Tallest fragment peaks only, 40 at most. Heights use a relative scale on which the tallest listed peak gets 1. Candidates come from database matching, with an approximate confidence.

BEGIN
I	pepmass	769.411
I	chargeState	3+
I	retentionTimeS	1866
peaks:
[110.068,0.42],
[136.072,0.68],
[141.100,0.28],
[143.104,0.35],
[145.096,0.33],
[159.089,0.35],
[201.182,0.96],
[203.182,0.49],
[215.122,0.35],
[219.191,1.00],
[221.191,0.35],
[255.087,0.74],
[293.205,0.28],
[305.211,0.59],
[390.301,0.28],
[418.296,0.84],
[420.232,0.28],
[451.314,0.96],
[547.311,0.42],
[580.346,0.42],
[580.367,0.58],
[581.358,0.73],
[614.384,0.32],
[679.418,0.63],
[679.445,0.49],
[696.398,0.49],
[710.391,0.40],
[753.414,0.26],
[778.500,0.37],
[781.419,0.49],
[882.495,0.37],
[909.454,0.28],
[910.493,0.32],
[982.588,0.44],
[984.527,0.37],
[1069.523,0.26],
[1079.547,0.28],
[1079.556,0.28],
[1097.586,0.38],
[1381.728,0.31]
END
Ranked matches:
- (itraq8)-LYN(deam)GENTVQGFVVEK(itraq8) | 0.99
PTMs: an iTRAQ 8-plex tag on the N-terminus, deamidation on N3 and an iTRAQ 8-plex tag on K15
Calculated monoisotopic mass: 2305.2415 Da
Share of listed intensity explained: 37%
Cleavages seen: 9 of 14
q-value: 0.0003
Stretches of unproven order: E5-Q9, G10-F11
Explained peaks: 305.211 -> tag ion; 390.301 -> a1; 418.296 -> b1; 451.314 -> y1; 547.311 -> y7-NH3++; 580.367 -> y2; 581.358 -> b2; 679.418 -> y3; 696.398 -> b3; 753.414 -> b4; 778.500 -> y4; 982.588 -> y6; 1079.547 -> b7-H2O

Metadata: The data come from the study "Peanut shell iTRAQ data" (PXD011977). Organism(s): Arachis hypogaea. Conditions of this sample: run type: fraction series; material: shell; extract: high-pH reversed-phase peptide fraction; itraq channels: mixed treatment conditions. Digestion protease: trypsin. These spectra were measured on TripleTOF 5600.